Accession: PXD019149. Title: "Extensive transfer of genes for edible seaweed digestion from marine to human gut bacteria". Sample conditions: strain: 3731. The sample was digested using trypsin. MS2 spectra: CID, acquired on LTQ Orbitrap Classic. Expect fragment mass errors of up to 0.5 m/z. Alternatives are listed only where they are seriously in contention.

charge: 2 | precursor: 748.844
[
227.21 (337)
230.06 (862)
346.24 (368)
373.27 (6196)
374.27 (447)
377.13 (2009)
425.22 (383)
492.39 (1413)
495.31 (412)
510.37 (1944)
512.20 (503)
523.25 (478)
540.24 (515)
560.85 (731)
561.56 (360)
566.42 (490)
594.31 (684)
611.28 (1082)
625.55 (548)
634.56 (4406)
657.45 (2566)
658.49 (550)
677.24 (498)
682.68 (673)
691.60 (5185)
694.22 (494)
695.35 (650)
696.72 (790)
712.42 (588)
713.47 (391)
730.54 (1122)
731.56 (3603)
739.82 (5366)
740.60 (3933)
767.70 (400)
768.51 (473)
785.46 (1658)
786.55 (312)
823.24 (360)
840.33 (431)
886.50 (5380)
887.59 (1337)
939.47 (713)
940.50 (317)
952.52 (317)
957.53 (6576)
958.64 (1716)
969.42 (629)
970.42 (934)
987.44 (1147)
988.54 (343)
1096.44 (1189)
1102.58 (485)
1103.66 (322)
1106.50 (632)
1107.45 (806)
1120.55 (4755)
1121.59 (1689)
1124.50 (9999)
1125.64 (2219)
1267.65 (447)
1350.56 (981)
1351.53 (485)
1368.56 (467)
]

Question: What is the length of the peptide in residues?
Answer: Length: 12 residues.

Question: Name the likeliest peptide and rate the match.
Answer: DNFYATQFHPEK - 99%

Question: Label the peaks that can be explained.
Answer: b2 (230.06), y3 (373.27), y3 iso1 (374.27), b3 (377.13), y4-18 (492.39), y4 (510.37), a4 (512.20), b4-17 (523.25), b4 (540.24), y9^2+ (560.85), b5-17 (594.31), b5 (611.28), y10^2+ (634.56), y5 (657.45), y5 iso1 (658.49), y11^2+ (691.60), b6-17 (695.35), b6 (712.42), precursor-18^2+ (739.82), y6 (785.46), y6 iso1 (786.55), b7 (840.33), y7 (886.50), y7 iso1 (887.59), y8-18 (939.47), y8 (957.53), y8 iso1 (958.64), b8-18 (969.42), b8-17 (970.42), b8 (987.44), b8 iso1 (988.54), a9 (1096.44), y9-18 (1102.58), y9-18 iso1 (1103.66), b9-18 (1106.50), b9-17 (1107.45), y9 (1120.55), y9 iso1 (1121.59), b9 (1124.50), b9 iso1 (1125.64), y10 (1267.65), b11 (1350.56), b11 iso1 (1351.53)

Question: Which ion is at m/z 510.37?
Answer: That's y4 at m/z 510.37, in other words the last 4 residues (HPEK), charge 1+.